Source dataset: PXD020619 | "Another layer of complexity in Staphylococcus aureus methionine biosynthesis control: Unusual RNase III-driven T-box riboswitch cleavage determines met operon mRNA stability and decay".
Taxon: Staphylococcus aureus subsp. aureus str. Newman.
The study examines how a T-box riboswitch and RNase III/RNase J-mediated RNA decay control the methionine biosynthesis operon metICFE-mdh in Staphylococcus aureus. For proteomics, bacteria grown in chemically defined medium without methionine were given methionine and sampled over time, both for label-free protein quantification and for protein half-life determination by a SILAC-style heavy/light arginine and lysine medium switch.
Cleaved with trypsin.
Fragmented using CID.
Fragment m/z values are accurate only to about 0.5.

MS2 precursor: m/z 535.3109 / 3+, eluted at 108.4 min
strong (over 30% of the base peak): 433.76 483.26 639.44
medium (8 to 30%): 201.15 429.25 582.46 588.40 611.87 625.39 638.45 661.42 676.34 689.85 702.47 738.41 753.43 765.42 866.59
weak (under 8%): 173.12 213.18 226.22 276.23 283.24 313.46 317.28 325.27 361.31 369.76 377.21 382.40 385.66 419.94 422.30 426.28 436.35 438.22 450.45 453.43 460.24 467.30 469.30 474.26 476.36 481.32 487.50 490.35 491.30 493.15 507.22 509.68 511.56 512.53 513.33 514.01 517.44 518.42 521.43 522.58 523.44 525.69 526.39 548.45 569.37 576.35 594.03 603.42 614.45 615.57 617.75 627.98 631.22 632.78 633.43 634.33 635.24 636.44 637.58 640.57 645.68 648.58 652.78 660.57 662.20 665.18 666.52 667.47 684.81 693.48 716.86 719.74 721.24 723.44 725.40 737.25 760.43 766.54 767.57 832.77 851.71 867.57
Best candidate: TVEVPVQLVGEAVGAK[+8.0142]
Certainty: firm, 99%
Elemental formula: C65[13C]6H122N16[15N]2O23; Explained intensity: 55%; Organism: Staphylococcus aureus; Measured neutral mass: 1602.911 Da
Peaks accounted for: 201.15 is b2, 226.22 is y2, 283.24 is y3, 382.40 is y4, 429.25 is b4, 433.76 is b8^2, 453.43 is y5, 483.26 is b9^2, 526.39 is b5, 582.46 is y6, 588.40 is y12^2, 611.87 is b12^2, 625.39 is b6, 639.44 is y7, 640.57 is y7 13C, 661.42 is b13^2, 689.85 is b14^2, 702.47 is y14^2, 738.41 is y8, 753.43 is b7, 866.59 is b8, 867.57 is b8 13C